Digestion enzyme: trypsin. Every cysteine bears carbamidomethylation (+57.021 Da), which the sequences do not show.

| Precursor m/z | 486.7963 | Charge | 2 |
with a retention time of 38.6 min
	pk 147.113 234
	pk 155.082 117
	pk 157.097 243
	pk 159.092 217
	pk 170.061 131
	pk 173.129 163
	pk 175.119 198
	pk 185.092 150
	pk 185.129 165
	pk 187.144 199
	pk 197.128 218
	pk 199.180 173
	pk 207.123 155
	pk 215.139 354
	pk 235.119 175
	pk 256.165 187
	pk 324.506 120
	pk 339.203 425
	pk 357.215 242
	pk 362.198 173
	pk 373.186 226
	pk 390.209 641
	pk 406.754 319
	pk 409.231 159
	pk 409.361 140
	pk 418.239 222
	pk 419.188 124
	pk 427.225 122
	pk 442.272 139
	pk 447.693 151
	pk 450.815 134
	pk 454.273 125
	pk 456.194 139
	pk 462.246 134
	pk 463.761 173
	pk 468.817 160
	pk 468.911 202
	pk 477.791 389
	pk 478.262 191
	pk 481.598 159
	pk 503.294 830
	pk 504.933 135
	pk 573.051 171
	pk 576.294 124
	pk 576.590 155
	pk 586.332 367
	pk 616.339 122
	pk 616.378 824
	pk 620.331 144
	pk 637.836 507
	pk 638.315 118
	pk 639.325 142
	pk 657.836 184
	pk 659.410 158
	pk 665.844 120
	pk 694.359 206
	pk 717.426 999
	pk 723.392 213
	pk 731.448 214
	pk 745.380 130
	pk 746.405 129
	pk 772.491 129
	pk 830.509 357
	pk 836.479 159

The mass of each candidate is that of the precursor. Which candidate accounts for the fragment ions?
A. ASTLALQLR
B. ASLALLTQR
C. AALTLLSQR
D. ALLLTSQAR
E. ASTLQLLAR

C; AALTLLSQR. The b and y ion matches total 1 for A, 1 for B, 8 for C, 2 for D and 1 for E.

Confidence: near certain, 99%
Fragment ions: 175.119 is y1 | 256.165 is b3 | 339.203 is b4-H2O | 357.215 is b4 | 373.186 is y3-NH3 | 390.209 is y3 | 406.754 is y7-H2O 2+ | 442.272 is y8-H2O 2+ | 477.791 is prec-H2O 2+ | 503.294 is y4 | 616.378 is y5 | 717.426 is y6 | 830.509 is y7